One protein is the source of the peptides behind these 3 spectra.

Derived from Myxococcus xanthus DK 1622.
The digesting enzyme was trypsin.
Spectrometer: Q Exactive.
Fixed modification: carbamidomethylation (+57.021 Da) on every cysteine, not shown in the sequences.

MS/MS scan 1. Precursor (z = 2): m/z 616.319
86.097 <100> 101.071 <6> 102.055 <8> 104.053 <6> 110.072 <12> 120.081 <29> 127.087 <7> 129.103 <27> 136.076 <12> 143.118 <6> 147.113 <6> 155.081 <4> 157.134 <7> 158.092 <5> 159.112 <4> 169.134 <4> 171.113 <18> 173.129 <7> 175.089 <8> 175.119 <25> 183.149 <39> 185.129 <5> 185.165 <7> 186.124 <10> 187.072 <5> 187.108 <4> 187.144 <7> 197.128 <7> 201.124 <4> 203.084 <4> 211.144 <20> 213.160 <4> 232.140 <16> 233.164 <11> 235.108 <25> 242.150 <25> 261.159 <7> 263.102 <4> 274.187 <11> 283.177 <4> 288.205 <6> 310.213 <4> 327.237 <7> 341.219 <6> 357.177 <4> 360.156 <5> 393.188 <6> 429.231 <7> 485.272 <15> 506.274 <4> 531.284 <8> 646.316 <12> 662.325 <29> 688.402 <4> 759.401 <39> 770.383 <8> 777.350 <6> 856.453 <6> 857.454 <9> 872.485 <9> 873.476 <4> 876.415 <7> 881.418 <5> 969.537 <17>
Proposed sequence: DFPILDQEVR, 0.99
Marked peaks: 175.119 -> y1, 274.187 -> y2, 531.284 -> y4, 646.316 -> y5, 759.401 -> y6, 872.485 -> y7, 969.537 -> y8, 485.272 -> y8^2, 263.102 -> b2, 360.156 -> b3, 158.092 -> y1-NH3, 235.108 -> a2, 183.149 -> internal-PI-CO, 211.144 -> internal-PI, 357.177 -> internal-LDQ, 86.097 -> imm(L/I), 101.071 -> imm(Q), 102.055 -> imm(E), 120.081 -> imm(F)

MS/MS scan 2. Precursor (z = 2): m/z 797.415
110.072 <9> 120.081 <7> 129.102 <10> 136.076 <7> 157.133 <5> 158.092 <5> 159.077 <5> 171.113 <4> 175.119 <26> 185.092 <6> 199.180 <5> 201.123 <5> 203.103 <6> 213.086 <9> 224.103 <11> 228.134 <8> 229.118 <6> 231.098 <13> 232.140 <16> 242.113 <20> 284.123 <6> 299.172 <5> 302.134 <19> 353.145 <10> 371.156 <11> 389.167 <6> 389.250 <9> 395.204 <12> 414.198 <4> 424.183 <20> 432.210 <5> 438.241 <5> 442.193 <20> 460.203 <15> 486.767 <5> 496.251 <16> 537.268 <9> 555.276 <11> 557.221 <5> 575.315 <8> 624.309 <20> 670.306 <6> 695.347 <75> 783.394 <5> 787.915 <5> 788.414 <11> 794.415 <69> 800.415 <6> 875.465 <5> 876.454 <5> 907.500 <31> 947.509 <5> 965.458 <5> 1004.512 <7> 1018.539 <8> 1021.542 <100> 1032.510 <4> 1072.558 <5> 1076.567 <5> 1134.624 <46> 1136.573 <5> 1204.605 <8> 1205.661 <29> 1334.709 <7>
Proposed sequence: GTTEAINLVAQTYGR, 0.99
Marked peaks: 175.119 -> y1, 232.140 -> y2, 395.204 -> y3, 496.251 -> y4, 624.309 -> y5, 695.347 -> y6, 794.415 -> y7, 907.500 -> y8, 1021.542 -> y9, 1134.624 -> y10, 1205.661 -> y11, 1334.709 -> y12, 159.077 -> b2, 389.167 -> b4, 460.203 -> b5, 800.415 -> b8, 158.092 -> y1-NH3, 1004.512 -> y9-NH3, 242.113 -> b3-H2O, 371.156 -> b4-H2O, 442.193 -> b5-H2O, 555.276 -> b6-H2O, 670.306 -> b7-NH3, 783.394 -> b8-NH3, 432.210 -> a5, 788.414 -> precursor-H2O^2, 171.113 -> internal-VA, 185.092 -> internal-TT-H2O, 203.103 -> internal-TT, 213.086 -> internal-TE-H2O, 228.134 -> internal-IN, 231.098 -> internal-TE, 284.123 -> internal-TEA-H2O, 299.172 -> internal-AIN, 302.134 -> internal-TEA, 136.076 -> imm(Y)

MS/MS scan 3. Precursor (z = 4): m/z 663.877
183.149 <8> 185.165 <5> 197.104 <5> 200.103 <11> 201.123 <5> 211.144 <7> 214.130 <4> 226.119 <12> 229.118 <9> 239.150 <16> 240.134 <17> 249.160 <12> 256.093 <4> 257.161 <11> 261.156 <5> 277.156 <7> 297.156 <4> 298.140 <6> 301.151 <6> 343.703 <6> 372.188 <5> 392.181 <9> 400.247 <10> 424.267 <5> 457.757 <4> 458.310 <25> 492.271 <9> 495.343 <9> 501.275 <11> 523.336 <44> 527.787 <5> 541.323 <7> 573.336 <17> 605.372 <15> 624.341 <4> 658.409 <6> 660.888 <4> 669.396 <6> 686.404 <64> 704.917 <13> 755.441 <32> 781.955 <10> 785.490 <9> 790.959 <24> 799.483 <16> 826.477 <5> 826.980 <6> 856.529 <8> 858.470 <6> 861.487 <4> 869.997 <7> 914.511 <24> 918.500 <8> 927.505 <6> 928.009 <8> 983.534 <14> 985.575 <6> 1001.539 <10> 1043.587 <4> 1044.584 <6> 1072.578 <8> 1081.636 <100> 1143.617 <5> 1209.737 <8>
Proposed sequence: GRPLVYLDSAATAQKPQAVIDALVR, 0.99
Marked peaks: 458.310 -> y4, 573.336 -> y5, 785.490 -> y7, 856.529 -> y8, 1081.636 -> y10, 541.323 -> y10^2, 1209.737 -> y11, 605.372 -> y11^2, 669.396 -> y12^2, 704.917 -> y13^2, 755.441 -> y14^2, 790.959 -> y15^2, 826.477 -> y16^2, 869.997 -> y17^2, 927.505 -> y18^2, 214.130 -> b2, 424.267 -> b4, 523.336 -> b5, 686.404 -> b6, 343.703 -> b6^2, 799.483 -> b7, 400.247 -> b7^2, 914.511 -> b8, 457.757 -> b8^2, 1001.539 -> b9, 501.275 -> b9^2, 1072.578 -> b10, 1143.617 -> b11, 257.161 -> y2-NH3, 660.888 -> y12-NH3^2, 781.955 -> y15-H2O^2, 861.487 -> y17-NH3^2, 918.500 -> y18-H2O^2, 197.104 -> b2-NH3, 983.534 -> b9-H2O, 492.271 -> b9-H2O^2, 527.787 -> b10-H2O^2, 495.343 -> a5, 658.409 -> a6, 1044.584 -> a10, 183.149 -> internal-PL-CO, 200.103 -> internal-AQ, 201.123 -> internal-LD-CO, 211.144 -> internal-PL, 226.119 -> internal-PQ, 229.118 -> internal-LD, 249.160 -> internal-YL-CO, 277.156 -> internal-YL, 297.156 -> internal-PQA, 301.151 -> internal-TAQ, 372.188 -> internal-ATAQ, 392.181 -> internal-YLD, 826.980 -> y16^2 13C, 928.009 -> y18^2 13C

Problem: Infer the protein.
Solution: Cysteine desulfurase (sufS, Q1DD57).

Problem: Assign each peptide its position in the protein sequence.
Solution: DFPILDQEVR (12-21), GRPLVYLDSAATAQKPQAVIDALVR (22-46), GTTEAINLVAQTYGR (94-108).

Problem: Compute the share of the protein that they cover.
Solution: The covered part amounts to 50 of 407 residues (12%).